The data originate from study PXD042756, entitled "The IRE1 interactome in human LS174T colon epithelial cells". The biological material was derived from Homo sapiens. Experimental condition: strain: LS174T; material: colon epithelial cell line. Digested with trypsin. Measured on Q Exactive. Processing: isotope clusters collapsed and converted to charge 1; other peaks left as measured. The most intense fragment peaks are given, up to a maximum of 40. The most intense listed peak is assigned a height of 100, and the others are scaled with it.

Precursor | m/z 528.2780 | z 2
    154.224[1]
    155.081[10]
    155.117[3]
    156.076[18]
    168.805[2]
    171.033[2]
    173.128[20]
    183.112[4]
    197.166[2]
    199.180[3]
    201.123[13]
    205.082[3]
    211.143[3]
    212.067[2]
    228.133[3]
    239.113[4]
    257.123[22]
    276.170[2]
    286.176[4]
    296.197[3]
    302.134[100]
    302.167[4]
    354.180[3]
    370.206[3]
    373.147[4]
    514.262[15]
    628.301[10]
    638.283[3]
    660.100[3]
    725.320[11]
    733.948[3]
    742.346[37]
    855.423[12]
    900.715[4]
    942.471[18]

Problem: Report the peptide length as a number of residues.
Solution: 10 amino acid residues.

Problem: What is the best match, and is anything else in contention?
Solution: LSLNNGSITH
How sure: very high
Alternative assignments: -

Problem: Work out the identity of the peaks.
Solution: y1 (156.076); a2 (173.128); b2-18 (183.112); b2 (201.123); internal LN (228.133); y2-18 (239.113); y2 (257.123); b3-18 (296.197); y3 (370.206); internal NNGS (373.147); y5 (514.262); y6 (628.301); y7-17 (725.320); y7 (742.346); y8 (855.423); y9 (942.471)

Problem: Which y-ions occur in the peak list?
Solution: y1, y2, y3, y5, y6, y7, y8 and y9.

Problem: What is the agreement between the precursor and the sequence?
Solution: m/z calculated: 528.2776. Resulting error: +0.7 ppm.